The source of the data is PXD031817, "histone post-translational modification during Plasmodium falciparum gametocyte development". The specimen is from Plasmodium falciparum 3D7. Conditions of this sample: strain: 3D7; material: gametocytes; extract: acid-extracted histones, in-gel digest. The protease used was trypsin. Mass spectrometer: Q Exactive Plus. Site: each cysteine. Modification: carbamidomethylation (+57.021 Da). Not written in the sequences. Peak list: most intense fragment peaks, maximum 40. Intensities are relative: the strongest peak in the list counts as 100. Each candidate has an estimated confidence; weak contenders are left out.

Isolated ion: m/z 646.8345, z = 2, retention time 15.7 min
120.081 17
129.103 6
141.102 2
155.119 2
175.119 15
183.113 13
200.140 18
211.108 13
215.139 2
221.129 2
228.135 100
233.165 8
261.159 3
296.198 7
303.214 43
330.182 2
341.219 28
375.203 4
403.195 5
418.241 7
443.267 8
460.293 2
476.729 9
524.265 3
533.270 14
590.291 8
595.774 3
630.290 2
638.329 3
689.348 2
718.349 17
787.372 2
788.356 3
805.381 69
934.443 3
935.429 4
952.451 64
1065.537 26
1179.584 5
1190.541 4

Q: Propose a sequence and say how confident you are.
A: LNLFSANDDKR [confident, 99%]

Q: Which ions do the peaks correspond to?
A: y1 = 175.119 | y2 = 303.214 | y3 = 418.241 | y4 = 533.270 | y6 = 718.349 | y7 = 805.381 | y7++ = 403.195 | y8 = 952.451 | y8++ = 476.729 | y9 = 1065.537 | y10 = 1179.584 | y10++ = 590.291 | b2 = 228.135 | b3 = 341.219 | y5-NH3 = 630.290 | y7-H2O = 787.372 | y7-NH3 = 788.356 | y8-H2O = 934.443 | y8-NH3 = 935.429 | y9-H2O++ = 524.265 | b2-NH3 = 211.108 | a2 = 200.140 | LF-CO internal = 233.165 | LF internal = 261.159 | NLF internal = 375.203 | imm. F = 120.081

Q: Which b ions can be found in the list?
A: b2 and b3.